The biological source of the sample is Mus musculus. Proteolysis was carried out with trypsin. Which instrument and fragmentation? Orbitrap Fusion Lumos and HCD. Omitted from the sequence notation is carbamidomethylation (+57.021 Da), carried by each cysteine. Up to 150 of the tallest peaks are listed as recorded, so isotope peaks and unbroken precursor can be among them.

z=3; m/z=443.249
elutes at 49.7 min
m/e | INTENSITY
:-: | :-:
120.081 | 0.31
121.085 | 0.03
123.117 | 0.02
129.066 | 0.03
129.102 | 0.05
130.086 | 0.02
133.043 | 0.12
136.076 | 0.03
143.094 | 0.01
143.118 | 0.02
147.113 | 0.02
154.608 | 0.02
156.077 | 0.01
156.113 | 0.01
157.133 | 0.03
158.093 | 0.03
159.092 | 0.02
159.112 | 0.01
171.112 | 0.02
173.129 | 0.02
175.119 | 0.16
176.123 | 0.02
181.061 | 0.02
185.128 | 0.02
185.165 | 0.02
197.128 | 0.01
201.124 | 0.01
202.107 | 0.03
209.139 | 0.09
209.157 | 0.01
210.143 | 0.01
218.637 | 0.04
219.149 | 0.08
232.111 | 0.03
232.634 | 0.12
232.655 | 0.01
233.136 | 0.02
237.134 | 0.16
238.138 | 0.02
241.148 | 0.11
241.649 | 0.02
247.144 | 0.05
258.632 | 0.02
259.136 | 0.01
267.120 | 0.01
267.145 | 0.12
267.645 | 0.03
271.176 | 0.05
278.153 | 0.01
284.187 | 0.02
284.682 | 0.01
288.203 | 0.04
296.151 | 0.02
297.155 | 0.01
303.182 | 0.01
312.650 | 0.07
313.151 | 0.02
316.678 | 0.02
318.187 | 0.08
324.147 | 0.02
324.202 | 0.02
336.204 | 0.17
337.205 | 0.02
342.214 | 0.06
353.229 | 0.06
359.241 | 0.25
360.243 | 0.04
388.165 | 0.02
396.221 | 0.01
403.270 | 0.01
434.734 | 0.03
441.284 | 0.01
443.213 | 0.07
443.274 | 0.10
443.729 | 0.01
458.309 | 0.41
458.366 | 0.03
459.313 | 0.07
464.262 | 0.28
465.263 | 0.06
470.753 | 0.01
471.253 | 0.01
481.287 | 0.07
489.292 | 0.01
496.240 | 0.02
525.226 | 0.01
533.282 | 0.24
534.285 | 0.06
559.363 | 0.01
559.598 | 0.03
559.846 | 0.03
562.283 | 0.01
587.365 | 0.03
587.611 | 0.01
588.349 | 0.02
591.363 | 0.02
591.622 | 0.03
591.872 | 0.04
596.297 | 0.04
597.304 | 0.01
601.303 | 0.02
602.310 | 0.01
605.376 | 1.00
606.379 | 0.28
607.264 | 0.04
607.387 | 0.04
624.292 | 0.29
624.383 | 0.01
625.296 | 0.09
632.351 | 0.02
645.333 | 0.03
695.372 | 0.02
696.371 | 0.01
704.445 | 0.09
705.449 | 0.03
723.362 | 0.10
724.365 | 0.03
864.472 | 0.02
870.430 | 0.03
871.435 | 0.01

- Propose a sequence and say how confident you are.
  #1 HVVQCVFVAIR (0.99)

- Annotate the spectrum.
  imm(F) at 120.081, imm(F) isotope at 121.085, imm(C(cam)) at 133.043, int. VA-CO at 143.118, int. AI-CO at 157.133, y1-NH3 at 158.093, int. VA at 171.112, y1 at 175.119, y1 isotope at 176.123, int. AI at 185.128, a2 at 209.139, a2 isotope at 210.143, int. VF-CO at 219.149, b4^2 at 232.634, b4^2 isotope at 233.136, b2 at 237.134, b2 isotope at 238.138, int. VF at 247.144, y2-NH3 at 271.176, y2 at 288.203, b5^2 at 312.650, b5^2 isotope at 313.151, b3 at 336.204, b3 isotope at 337.205, y3-NH3 at 342.214, y3 at 359.241, y3 isotope at 360.243, int. VQC at 388.165, y4-NH3 at 441.284, y4 at 458.309, y4 isotope at 459.313, b4 at 464.262, b4 isotope at 465.263, y5-NH3 at 588.349, a5 at 596.297, a5 isotope at 597.304, y5 at 605.376, y5 isotope at 606.379, b5-NH3 at 607.264, y5 2nd isotope at 607.387, b5 at 624.292, b5 isotope at 625.296, y6 at 704.445, y6 isotope at 705.449, b6 at 723.362, b6 isotope at 724.365, y7 at 864.472, b7 at 870.430, b7 isotope at 871.435

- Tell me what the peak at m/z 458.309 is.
  m/z 458.309 represents y4, namely the last 4 residues (VAIR), charge 1+.

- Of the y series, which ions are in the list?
  y1, y2, y3, y4, y5, y6 and y7.